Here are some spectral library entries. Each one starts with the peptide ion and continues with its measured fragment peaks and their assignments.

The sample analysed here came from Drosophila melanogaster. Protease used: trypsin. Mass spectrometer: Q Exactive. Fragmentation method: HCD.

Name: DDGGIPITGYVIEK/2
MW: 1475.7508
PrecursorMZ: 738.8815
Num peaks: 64
110.07 71
120.08 138
129.10 713 y1-H2O
130.09 89 y1-NH3
136.08 350 imm Y
143.12 136
147.11 200 y1
171.11 127
173.06 76
173.09 81
174.16 73
175.12 135
183.15 459
185.06 95
200.14 98
201.09 139
201.12 103
203.07 105 a2
211.14 175
212.07 93
212.10 75
213.16 87
215.14 130
223.11 112
226.70 121
230.08 142 internal DGG
231.06 373 b2
239.08 99
258.07 412
258.15 126 y2-H2O
271.13 73
276.16 98 y2
276.19 77
281.09 147
288.08 430 b3
299.10 159
303.76 81
312.19 141 internal PIT
320.16 144 internal GYV
322.14 290 internal TGY
327.09 182 b4-H2O
345.10 999 b4
356.15 76
369.21 140 internal PITG
389.24 151 y3
421.21 170 internal TGYV
430.19 107
488.31 98 y4
504.28 219
506.30 91
532.28 235 internal PITGY
602.36 128
603.36 84
604.36 86
631.35 228 internal PITGYV
632.35 237
745.42 72
774.41 73
809.44 131 y7
810.44 190
903.45 121
1019.58 102 y9
1020.58 257
1050.52 174
Confidence: 0.99